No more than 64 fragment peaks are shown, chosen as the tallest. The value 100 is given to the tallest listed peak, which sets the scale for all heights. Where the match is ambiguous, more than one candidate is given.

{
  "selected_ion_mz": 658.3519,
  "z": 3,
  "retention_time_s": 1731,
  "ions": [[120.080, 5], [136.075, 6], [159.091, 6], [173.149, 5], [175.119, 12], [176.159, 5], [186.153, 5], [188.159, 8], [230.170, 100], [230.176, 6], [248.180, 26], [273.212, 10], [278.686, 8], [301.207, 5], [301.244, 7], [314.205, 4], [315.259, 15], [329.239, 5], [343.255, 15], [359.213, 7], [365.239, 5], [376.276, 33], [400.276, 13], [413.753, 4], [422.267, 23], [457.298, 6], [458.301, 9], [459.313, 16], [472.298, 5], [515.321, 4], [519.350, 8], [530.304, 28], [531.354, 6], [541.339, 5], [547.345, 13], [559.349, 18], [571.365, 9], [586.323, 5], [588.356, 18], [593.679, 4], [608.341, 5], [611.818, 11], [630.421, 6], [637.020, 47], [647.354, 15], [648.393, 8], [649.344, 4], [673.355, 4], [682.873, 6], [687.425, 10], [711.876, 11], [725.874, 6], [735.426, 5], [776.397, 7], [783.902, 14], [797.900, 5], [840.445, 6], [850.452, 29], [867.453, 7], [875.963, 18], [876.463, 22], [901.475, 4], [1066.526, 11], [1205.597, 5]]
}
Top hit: (+229.16)-LGFTSDTDRVEM(+15.99)K(+229.16)
ID confidence: high
Molecular formula: C79[13C]8H143N19[15N]2O28S | Monoisotopic mass: 1972.0341 Da | Error: -0.1 ppm | Backbone bonds with an ion: 10 of 12 | From protein: Ankyrin 1 (Ank1, A0A8I5ZJ94) | Position in protein: 1435-1447 | Precursor neutral mass: 1972.034 Da | Stretches of unproven order: T7-D8, V10-E11
Peak identities: 376.276 [y1], 343.255 [b1], 400.276 [b2], 547.345 [b3], 648.393 [b4], 735.426 [b5], 850.452 [b6], 1066.526 [b8], 611.818 [b9++], 725.874 [b11++], 459.313 [y2-CH4SO], 588.356 [y3-CH4SO], 687.425 [y4-CH4SO], 1205.597 [b9-NH3], 315.259 [a1], 519.350 [a3], 637.020 [parent-CH4SO+++], 120.080 [imm(F)], 230.170 [whole tag]

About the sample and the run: The sample was prepared from Rattus norvegicus. Sample conditions: material: whole brain. The sample was digested using trypsin. Instrument: Orbitrap Fusion (fragmentation by HCD).